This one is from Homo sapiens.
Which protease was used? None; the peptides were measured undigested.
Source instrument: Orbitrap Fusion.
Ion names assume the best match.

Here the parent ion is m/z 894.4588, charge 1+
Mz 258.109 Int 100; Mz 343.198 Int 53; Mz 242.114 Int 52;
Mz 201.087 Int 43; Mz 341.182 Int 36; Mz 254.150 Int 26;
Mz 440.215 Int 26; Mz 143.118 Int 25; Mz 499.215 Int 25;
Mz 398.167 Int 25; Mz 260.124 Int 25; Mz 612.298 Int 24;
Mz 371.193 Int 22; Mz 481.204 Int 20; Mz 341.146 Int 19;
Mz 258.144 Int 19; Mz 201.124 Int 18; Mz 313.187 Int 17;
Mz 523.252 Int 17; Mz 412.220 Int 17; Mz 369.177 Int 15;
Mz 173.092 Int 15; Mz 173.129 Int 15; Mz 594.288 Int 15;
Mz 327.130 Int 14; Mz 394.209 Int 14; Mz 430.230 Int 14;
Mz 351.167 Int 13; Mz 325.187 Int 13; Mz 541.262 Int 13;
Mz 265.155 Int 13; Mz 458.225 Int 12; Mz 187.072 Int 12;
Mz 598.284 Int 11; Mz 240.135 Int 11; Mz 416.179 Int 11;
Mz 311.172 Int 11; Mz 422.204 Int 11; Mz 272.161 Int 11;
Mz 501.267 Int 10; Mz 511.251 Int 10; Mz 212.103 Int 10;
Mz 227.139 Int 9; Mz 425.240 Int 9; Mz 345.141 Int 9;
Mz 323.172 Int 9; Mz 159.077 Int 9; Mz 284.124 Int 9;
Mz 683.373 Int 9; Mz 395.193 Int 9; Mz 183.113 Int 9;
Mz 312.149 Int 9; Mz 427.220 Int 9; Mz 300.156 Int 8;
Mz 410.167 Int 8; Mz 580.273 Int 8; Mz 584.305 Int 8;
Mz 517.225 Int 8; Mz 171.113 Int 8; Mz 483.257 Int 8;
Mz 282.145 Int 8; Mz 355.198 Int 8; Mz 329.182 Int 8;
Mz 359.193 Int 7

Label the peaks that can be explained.
a2 (173.092), b2 (201.087), int. GIS-H2O (240.135), int. SAT-H2O (242.114), int. ISA-H2O (254.150), b3 (258.109), int. GIS (258.144), int. SAT (260.124), y2 (265.155), int. ISA (272.161), int. EGI-H2O (282.145), int. EGI (300.156), int. GISA (329.182), a4 (343.198), int. SATV (359.193), b4 (371.193), a5 (430.230), b5-H2O (440.215), b5 (458.225), b6-H2O (511.251), b7-H2O (612.298)

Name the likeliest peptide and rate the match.
AEGISATVF, probability 0.99

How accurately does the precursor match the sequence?
The error is +2.3 ppm, given a calculated m/z of 894.4567.

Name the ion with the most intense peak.
The peak at m/z 258.109 is the ion b3, which here means the first 3 residues (AEG), charge 1+.

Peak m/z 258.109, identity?
m/z 258.109 represents b3, namely the first 3 residues (AEG), charge 1+.

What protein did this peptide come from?
BTB/POZ domain-containing protein KCTD20 (KCTD20, Q7Z5Y7), residues 167 to 175.